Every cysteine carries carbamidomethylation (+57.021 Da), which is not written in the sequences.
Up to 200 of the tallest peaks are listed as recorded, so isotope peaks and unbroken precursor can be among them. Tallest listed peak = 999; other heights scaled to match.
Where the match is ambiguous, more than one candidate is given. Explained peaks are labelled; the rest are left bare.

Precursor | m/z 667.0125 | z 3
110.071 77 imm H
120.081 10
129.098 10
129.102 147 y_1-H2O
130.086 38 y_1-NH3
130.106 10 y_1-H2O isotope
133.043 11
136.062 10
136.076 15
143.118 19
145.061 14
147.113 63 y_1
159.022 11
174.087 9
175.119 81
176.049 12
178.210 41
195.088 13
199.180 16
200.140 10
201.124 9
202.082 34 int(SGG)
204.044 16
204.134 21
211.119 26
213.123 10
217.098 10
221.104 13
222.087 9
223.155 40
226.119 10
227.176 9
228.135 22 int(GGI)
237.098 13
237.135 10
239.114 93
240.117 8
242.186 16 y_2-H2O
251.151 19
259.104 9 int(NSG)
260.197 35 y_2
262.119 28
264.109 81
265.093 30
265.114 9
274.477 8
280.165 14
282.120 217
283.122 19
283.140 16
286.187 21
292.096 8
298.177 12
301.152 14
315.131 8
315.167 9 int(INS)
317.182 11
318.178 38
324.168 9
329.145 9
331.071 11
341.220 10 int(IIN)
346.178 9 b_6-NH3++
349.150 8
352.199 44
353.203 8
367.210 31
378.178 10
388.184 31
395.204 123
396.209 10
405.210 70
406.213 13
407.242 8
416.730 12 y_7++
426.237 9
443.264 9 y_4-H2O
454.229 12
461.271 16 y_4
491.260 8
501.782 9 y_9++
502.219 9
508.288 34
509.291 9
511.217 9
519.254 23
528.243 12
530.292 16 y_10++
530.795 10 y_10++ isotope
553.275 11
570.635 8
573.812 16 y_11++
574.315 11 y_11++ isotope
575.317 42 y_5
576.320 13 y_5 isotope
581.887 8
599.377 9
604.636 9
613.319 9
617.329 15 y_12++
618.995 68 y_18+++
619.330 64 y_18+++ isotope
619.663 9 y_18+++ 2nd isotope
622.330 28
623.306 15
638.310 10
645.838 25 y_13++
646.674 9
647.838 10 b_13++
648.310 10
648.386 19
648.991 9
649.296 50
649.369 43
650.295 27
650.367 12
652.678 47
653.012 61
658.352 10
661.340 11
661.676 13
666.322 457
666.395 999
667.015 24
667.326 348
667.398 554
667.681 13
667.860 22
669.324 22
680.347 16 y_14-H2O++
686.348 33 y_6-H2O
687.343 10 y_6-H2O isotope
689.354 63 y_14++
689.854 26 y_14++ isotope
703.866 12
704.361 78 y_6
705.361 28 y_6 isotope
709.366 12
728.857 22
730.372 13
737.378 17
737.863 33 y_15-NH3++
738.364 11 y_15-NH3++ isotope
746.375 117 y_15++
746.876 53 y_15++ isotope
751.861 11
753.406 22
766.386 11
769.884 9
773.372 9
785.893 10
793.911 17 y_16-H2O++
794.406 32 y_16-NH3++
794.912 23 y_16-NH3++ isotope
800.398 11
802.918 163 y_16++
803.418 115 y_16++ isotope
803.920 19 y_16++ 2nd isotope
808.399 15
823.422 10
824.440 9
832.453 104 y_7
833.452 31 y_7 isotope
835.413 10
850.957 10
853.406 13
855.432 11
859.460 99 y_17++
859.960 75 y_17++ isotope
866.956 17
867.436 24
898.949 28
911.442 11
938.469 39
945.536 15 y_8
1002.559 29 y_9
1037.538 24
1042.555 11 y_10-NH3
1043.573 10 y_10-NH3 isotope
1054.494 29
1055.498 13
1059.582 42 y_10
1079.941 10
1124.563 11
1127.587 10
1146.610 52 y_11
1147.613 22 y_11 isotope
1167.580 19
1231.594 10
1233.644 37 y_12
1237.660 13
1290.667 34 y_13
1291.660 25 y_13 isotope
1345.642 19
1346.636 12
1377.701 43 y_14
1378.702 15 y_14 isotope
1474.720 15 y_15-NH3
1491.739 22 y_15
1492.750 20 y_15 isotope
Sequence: [+42.0106]-THIINSGSSGGIKENSNLK with an M+1 precursor
Probability correct: 60%
Alternatives: [+42.0106]-THIIN[+0.9840]SGSSGGIKENSNLK [30%]
Deamidation and a 13C precursor both add about 1 Da.
Measured neutral mass: 1998.016 Da (M+1 peak)

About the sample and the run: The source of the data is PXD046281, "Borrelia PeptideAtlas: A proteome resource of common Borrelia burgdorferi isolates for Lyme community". Organism: Borreliella burgdorferi. The sample: run type: fraction series; strain: B31-5A4; extract: total proteome, high pH reversed-phase fractionation; fraction: fraction 3.